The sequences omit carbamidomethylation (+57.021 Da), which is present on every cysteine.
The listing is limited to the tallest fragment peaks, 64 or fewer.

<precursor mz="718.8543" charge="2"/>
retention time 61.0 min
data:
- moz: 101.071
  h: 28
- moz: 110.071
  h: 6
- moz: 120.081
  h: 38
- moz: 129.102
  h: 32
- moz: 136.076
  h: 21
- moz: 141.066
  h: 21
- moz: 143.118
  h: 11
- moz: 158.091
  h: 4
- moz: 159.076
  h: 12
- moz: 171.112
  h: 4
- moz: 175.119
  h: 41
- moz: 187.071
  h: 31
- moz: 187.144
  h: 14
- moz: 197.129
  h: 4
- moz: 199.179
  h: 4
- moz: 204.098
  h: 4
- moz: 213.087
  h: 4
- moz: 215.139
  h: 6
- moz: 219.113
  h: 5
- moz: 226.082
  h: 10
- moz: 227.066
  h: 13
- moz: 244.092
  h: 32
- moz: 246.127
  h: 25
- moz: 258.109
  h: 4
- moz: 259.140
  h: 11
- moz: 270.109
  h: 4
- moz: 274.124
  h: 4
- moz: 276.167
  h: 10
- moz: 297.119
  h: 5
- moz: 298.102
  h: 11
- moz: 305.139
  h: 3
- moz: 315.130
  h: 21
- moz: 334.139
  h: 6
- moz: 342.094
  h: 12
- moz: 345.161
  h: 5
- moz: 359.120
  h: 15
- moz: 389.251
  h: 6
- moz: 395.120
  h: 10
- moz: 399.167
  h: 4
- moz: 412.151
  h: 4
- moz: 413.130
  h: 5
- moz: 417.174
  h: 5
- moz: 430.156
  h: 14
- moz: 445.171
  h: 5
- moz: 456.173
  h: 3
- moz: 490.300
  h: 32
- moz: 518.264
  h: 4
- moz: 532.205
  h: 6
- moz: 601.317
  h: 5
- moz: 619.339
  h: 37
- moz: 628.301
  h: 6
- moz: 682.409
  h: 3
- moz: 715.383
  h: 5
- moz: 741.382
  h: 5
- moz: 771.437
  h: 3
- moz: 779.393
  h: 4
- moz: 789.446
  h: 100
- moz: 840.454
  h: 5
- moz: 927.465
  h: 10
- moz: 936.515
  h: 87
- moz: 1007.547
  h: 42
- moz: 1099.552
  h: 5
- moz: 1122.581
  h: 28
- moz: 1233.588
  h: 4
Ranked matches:
#1 ADQDAFAVETLTR: firm, 99%
Mods: none
Formula: C61H97N17O23
Monoisotopic mass: 1435.6943 Da
Explained intensity: 72%
Bond coverage: 10 of 12
Protein: Beta-ketothiolase (SAMN04488557_3008, A0A1I7NR35)
Location: 176-188
Residues whose order the peaks leave open: A1-D2, A7-V8
Annotation:
* 101.071 = immonium Q
* 120.081 = immonium F
* 143.118 = int. AV-CO
* 158.091 = y1-NH3
* 159.076 = a2
* 171.112 = int. AV
* 175.119 = y1
* 187.071 = b2
* 187.144 = int. TL-CO
* 197.129 = int. TL-H2O
* 215.139 = int. TL
* 219.113 = int. AF
* 244.092 = int. DQ
* 259.140 = y2-NH3
* 276.167 = y2
* 297.119 = b3-H2O
* 298.102 = b3-NH3
* 315.130 = b3
* 334.139 = int. DAF
* 359.120 = int. DQD
* 389.251 = y3
* 412.151 = b4-H2O
* 413.130 = b4-NH3
* 430.156 = b4
* 490.300 = y4
* 619.339 = y5
* 771.437 = y7-H2O
* 789.446 = y7
* 936.515 = y8
* 1007.547 = y9
* 1122.581 = y10

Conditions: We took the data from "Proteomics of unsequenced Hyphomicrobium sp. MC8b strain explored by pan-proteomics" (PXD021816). This one is from Hyphomicrobium sp. MC8b. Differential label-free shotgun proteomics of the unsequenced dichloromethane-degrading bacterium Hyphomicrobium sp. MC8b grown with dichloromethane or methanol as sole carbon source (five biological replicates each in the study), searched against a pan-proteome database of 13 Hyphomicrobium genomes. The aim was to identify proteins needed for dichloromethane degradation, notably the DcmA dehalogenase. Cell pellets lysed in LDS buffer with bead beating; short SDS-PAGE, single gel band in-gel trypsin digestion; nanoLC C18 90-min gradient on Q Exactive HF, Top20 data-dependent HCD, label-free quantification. Recorded for this sample: strain: MC8b; material: cells; medium: mineral minimal medium; time: exponential phase; genome: PRJEB40967. Proteins were cut into peptides with trypsin. Instrument of acquisition: Q Exactive HF.